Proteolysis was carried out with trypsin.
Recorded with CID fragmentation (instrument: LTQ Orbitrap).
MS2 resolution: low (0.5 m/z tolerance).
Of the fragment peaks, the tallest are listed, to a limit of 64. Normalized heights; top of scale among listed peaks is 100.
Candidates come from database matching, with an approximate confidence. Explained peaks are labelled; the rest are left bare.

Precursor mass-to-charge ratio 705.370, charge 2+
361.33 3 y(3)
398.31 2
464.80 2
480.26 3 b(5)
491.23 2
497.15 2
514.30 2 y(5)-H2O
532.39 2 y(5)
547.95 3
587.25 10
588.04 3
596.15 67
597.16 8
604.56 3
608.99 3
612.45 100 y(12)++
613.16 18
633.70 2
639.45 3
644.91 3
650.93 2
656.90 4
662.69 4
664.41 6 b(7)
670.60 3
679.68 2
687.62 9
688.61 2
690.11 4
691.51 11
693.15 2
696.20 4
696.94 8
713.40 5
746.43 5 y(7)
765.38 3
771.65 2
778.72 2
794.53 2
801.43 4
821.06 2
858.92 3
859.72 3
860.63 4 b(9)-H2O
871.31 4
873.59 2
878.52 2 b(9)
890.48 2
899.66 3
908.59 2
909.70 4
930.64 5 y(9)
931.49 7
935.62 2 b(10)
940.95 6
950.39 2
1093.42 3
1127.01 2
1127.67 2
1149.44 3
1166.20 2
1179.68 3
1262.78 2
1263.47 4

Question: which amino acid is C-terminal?
Residue: lysine (K).

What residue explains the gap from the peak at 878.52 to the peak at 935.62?
The peaks are 57.10 apart, matching glycine (G) with residue mass 57.02.

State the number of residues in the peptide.
It contains 14 residues.

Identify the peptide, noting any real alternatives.
ADPPVAIVDGNVDK
Certainty: confident

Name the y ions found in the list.
y3, y5, y7, y9 and y12.

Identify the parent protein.
Sulfate ABC transporter substrate-binding protein (E0H31_14060, A0A8G2MRP7, Rhizobium leguminosarum), residues 248 to 261; it is shared, with other genes numbering 1.

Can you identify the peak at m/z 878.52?
For m/z 878.52, the assignment is b(9): the first 9 residues (ADPPVAIVD), charge 1+.